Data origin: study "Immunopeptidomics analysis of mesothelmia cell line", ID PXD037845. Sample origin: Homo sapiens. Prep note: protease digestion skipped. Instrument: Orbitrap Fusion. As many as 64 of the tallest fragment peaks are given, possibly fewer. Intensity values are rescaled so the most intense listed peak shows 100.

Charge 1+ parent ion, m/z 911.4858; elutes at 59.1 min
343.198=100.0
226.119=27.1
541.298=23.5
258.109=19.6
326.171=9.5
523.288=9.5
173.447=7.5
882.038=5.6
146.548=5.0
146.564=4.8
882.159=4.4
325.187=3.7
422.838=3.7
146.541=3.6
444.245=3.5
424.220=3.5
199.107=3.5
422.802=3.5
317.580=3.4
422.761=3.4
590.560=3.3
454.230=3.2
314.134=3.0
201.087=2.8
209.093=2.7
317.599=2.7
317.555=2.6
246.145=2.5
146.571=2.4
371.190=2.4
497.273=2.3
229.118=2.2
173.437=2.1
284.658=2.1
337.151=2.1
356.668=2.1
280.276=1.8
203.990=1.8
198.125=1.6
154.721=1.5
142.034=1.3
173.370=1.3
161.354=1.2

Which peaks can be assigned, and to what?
{"y2": 246.145, "y3": 343.198, "y4": 444.245, "y5": 541.298, "b2": 201.087, "b3": 258.109, "b4": 371.190, "y3-H2O": 325.187, "y5-H2O": 523.288, "int(PQ-CO)": 198.125, "int(PT)": 199.107, "int(PQ)": 226.119, "int(PTPQ)": 424.220}

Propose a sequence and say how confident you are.
AEGLPTPQV [secure, 99%]

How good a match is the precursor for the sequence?
m/z (calc) = 911.4833; error = +2.8 ppm.